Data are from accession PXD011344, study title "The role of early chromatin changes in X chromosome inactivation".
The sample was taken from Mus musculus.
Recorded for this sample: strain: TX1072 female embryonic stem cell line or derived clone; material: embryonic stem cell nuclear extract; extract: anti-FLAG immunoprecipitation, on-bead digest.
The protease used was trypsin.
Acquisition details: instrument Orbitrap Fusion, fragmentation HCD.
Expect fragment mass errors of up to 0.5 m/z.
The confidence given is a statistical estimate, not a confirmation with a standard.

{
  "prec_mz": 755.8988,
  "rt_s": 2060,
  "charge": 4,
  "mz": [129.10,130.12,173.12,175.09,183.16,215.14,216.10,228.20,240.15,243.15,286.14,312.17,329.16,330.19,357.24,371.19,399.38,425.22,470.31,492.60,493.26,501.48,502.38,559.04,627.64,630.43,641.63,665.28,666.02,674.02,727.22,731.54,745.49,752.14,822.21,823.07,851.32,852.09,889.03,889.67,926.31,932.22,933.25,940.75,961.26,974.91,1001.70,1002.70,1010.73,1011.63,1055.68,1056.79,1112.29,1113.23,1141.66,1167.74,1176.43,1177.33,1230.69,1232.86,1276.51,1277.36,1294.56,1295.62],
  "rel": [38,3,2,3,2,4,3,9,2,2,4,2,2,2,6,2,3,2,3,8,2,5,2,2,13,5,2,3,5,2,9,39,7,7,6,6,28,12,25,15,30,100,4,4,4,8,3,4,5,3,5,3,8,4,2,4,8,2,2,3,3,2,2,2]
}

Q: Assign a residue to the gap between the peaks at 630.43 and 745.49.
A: The interval measures 115.06 and matches aspartate (D), residue mass 115.03.

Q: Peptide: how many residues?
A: 25 residues.

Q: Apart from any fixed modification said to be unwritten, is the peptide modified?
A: No.

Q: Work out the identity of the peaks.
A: 932.22 [y23+++], 851.32 [y21+++], 889.03 [y22+++], 627.64 [y15+++], 228.20 [b2], 492.60 [y8-H2O++], 1176.43 [y19++], 1112.29 [y18++], 745.49 [y6], 357.24 [b3], 630.43 [y5], 1055.68 [y17++], 501.48 [y8++], 1010.73 [b17++], 940.75 [y15++], 175.09 [y1], 1276.51 [y21++], 470.31 [b4], 1232.86 [y20++], 1141.66 [b10], 1230.69 [y10]

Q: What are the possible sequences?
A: VKELSIQIDDERQHVNDQKDQLTLR, confident, 99%

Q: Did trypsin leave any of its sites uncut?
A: 3 skipped, after K2, R12 and K19.

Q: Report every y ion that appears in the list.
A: y1, y5, y6, y8, y10, y15, y17, y18, y19, y20, y21, y22 and y23.